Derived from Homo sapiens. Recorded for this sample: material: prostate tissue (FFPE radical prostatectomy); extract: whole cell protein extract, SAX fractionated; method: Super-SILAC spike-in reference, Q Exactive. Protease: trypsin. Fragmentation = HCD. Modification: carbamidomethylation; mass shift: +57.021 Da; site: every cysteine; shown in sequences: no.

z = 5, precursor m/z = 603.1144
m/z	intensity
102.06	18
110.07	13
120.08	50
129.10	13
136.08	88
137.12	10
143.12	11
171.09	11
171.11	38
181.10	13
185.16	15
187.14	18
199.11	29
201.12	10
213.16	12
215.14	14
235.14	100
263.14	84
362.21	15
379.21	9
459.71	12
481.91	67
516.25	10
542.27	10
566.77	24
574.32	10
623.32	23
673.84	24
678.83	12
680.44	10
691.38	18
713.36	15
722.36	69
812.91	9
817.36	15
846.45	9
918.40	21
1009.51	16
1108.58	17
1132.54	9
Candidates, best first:
- VYVYLQHPAGIEPTPTLTLTGHDEFGR | high, 90%
Modifications: none | Molecular formula: C138H207N35O41 | Theoretical neutral mass: 3010.5189 Da | Precursor error: +5.6 ppm | Explained intensity: 83% | From protein: Integrin alpha-5 (ITGA5, P08648) | Measured neutral mass: 3010.536 Da | Order not shown by the fragments: V1-Y2, Y4-T14, G21-E24, F25-R27
Explained peaks:
| m/z | ion |
|---|---|
| 235.14 | a2+ |
| 136.08 | imm Y |
| 263.14 | b2+ |
| 722.36 | y13++ |
| 481.91 | y13+++ |
| 120.08 | imm F |
| 171.11 | int. GI |
| 199.11 | int. PT |
| 673.84 | y12++ |
| 566.77 | y10++ |
| 623.32 | y11++ |
| 918.40 | y8+ |
| 187.14 | int. TL-CO |
| 102.06 | imm E |
| 817.36 | y7+ |
| 713.36 | y13-H2O++ |
| 362.21 | b3+ |
| 215.14 | int. TL |
| 181.10 | int. PT-H2O |
| 110.07 | imm H |
| 459.71 | y8++ |
| 143.12 | int. GI-CO |
| 542.27 | int. YLQH |
| 516.25 | y9++ |
| 379.21 | y3+ |
| 1132.54 | y10+ |